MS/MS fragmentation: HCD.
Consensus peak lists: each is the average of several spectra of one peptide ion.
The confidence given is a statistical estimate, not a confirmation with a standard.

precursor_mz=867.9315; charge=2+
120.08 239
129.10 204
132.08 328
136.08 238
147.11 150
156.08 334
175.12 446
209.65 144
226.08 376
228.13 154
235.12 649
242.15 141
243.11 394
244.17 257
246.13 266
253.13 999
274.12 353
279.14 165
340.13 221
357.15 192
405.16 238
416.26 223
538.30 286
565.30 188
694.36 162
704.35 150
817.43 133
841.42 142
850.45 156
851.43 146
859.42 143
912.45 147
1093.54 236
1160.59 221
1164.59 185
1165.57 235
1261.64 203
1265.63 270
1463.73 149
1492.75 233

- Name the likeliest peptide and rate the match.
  {"NQGGLTAFELGSHGIPH": "99%"}

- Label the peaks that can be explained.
  Imm-F at 120.08, y_1 at 156.08, b_2-NH3 at 226.08, internal-GGL at 228.13, y_2-H2O at 235.12, b_2 at 243.11, y_2 at 253.13, b_4-NH3 at 340.13, b_4 at 357.15, y_7 at 704.35, y_8 at 817.43, p-NH3++ at 859.42, y_10 at 1093.54, y_11 at 1164.59, y_12 at 1265.63, y_15 at 1492.75

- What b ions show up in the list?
  b2 and b4.

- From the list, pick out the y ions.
  y1, y2, y7, y8, y10, y11, y12 and y15.

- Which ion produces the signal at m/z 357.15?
  m/z: 357.15 | Ion: b_4 | Description: the first 4 residues (NQGG), charge 1+

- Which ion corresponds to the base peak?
  At m/z 253.13 the ion is y_2, which denotes the last 2 residues (PH), charge 1+.